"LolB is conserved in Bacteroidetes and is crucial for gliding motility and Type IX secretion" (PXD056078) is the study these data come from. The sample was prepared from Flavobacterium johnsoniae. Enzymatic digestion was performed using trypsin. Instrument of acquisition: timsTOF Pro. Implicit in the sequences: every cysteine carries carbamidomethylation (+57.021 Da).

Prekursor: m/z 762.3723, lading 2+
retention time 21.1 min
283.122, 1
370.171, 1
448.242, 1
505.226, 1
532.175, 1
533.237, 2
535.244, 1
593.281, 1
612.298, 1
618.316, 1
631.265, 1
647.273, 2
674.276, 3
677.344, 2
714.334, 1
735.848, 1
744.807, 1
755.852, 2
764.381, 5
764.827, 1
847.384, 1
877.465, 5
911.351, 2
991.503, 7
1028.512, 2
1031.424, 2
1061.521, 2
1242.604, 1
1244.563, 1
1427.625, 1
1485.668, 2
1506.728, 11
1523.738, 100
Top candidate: PANSYNLSQTSVDK
Probability correct: 0.90
Mods: none | Theoretical neutral mass: 1522.7264 Da | Mass error: +2.4 ppm | Matched intensity: 76% | Protein match: TonB-dependent siderophore receptor (Fjoh_2282, A5FHK9) | Protein positions: 490-503 | Organism: Flavobacterium johnsoniae | Measured neutral mass: 1522.730 Da | Cleavage: one end was not made by the enzyme | Stretches of unproven order: P1-S4, Q9-T10, S11-K14
Assignments: 370.171 is b4, 448.242 is y4, 533.237 is b5, 612.298 is y11-H2O^2, 647.273 is b6, 677.344 is y6, 764.381 is y7, 847.384 is b8, 877.465 is y8, 991.503 is y9, 1523.738 is parent